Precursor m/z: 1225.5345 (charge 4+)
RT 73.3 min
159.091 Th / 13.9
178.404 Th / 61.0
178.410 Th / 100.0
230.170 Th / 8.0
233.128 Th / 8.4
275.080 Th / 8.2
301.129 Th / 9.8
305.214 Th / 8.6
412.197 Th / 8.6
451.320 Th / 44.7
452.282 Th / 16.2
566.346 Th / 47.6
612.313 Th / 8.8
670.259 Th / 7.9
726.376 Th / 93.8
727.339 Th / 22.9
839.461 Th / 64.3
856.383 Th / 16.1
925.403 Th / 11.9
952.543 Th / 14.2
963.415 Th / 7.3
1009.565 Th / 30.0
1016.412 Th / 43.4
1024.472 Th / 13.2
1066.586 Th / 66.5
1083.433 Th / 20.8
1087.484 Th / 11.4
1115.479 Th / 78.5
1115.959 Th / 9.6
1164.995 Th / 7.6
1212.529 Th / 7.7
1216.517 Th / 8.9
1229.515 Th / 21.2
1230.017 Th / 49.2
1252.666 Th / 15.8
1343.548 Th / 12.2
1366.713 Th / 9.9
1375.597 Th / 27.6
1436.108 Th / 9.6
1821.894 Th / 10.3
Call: [TMTpro]-FC[Carbamidomethyl]DEC[Carbamidomethyl]VPYPGC[Carbamidomethyl]VHGSC[Carbamidomethyl]VEPWQC[Carbamidomethyl]NC[Carbamidomethyl]ETNWGGLLC[Carbamidomethyl]DK[TMTpro] (very strong, 99%)
PTMs: a TMTpro tag on the N-terminus, carbamidomethylation on C2, carbamidomethylation on C5, carbamidomethylation on C11, carbamidomethylation on C16, carbamidomethylation on C22, carbamidomethylation on C24, carbamidomethylation on C33 and a TMTpro tag on K35 | Chemical formula: C196[13C]14H310N52[15N]4O65S7 | Theoretical neutral mass: 4898.1070 Da | Precursor error: +0.4 ppm | Explained intensity: 73% | Neutral mass: 4898.109 Da | Residues whose order the peaks leave open: P9-H13, G14-V17, P19-T26
Peak identities: 451.320 is y(1) | 566.346 is y(2) | 726.376 is y(3) | 839.461 is y(4) | 952.543 is y(5) | 1009.565 is y(6) | 1066.586 is y(7) | 1252.666 is y(8) | 1366.713 is y(9) | 452.282 is b(1) | 612.313 is b(2) | 727.339 is b(3) | 856.383 is b(4) | 1016.412 is b(5) | 1115.479 is b(6) | 1212.529 is b(7) | 1375.597 is b(8) | 963.415 is b(13) 2+ | 1164.995 is b(17) 2+ | 1229.515 is b(18) 2+ | 1087.484 is a(6) | 275.080 is C[Carbamidomethyl]N internal | 301.129 is NW internal | 412.197 is PWQ internal | 159.091 is immonium W | 305.214 is intact tag | 1230.017 is b(18) 2+ M+1

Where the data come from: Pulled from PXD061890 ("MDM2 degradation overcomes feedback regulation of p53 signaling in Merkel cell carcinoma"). Taxon: Homo sapiens. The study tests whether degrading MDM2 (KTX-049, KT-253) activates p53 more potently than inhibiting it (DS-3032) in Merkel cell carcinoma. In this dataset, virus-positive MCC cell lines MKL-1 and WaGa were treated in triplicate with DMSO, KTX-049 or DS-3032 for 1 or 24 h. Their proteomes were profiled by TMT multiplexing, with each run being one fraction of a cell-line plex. Proteolytic enzyme: trypsin. The instrument was Orbitrap Fusion Lumos, and the fragmentation method was HCD.